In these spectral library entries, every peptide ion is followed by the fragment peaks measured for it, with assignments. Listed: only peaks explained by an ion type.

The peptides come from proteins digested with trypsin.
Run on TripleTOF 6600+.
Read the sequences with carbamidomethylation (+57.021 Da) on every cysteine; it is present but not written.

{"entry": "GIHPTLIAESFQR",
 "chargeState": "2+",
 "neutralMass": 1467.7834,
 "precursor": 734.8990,
 "peaks": [[110.071,11,"imm. H"],[290.162,16,"b3-H2O"],[308.173,43,"b3"],[450.244,2,"y3"],[537.283,6,"y4"],[601.344,2,"b6-H2O"],[640.839,8,"y11-H2O^2"],[649.844,19,"y11^2"],[725.904,5,"p-H2O^2"],[732.442,4,"b7"],[737.361,8,"y6"],[850.443,4,"y7"],[963.542,3,"y8"],[1064.574,3,"y9"],[1161.631,73,"y10"],[1468.789,100,"p"]]}
P(correct): 0.99